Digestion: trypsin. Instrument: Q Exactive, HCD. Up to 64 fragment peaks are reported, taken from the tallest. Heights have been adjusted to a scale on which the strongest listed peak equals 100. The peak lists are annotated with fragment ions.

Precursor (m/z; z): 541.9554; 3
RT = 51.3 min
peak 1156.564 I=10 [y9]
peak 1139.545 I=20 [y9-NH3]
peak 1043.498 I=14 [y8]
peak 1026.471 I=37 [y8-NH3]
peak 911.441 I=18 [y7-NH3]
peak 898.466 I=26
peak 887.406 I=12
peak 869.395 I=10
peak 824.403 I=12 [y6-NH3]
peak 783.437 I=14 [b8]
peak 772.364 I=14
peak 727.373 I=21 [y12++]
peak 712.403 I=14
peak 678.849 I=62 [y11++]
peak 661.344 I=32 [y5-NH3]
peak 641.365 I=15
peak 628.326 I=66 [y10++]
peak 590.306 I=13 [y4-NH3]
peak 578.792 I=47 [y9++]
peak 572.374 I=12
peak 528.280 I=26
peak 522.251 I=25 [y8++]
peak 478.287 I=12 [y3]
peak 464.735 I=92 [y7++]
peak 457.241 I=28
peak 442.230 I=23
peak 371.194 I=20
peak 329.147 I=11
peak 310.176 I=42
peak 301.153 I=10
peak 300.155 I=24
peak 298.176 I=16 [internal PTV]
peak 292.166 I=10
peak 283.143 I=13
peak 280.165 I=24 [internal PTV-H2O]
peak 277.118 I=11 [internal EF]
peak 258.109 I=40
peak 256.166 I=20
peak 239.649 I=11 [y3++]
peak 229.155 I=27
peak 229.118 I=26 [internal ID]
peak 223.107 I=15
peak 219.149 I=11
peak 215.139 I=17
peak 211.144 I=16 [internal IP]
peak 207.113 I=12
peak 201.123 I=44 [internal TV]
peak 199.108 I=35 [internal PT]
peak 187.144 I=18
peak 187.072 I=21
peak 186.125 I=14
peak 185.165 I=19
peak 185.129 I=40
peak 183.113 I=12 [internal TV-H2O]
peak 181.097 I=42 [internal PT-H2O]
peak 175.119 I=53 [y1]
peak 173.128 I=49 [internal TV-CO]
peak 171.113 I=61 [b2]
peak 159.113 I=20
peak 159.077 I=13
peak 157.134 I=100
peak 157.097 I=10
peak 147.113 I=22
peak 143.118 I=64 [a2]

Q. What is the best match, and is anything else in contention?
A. GIPTVIDSYAEFRR
Match probability: 99%

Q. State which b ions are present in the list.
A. b2 and b8.